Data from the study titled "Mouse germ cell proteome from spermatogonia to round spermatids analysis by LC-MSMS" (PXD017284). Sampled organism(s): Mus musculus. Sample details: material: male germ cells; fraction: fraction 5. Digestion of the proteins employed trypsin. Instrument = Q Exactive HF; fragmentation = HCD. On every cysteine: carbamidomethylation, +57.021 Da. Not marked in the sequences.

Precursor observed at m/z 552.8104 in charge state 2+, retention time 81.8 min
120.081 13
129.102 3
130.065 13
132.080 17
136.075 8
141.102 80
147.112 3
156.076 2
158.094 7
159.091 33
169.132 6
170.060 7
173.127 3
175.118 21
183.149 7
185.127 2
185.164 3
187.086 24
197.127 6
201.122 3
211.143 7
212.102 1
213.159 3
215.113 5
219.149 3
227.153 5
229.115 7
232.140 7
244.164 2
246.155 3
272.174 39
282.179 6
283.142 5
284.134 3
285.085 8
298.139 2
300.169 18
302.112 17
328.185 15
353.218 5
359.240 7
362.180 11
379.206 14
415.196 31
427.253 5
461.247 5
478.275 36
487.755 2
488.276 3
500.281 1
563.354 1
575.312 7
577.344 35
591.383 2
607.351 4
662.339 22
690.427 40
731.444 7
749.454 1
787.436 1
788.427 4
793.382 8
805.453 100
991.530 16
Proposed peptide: LWDLVVFGR
Probability: 99%
Also possible: n/a
Modifications: none
Monoisotopic mass: 1103.6128 Da
Protein match: Chromosome transmission fidelity protein 18 homolog (Chtf18, Q8BIW9)
Location: 305-313
Species: Mus musculus
Fragment matches: {"805.453": "y7", "690.427": "y6", "272.174": "a2", "478.275": "y4", "577.344": "y5", "159.091": "immonium W", "415.196": "b3", "175.118": "y1", "300.169": "b2", "302.112": "int. WD", "991.530": "y8", "328.185": "int. DLV", "379.206": "y3", "120.081": "immonium F", "362.180": "y3-17", "158.094": "y1-17", "229.115": "int. DL", "232.140": "y2", "215.113": "y2-17", "461.247": "y4-17", "427.253": "int. DLVV", "788.427": "y7-17", "213.159": "int. LV", "201.122": "int. DL-28", "185.164": "int. LV-28", "487.755": "y8-17(2+)", "787.436": "y7-18"}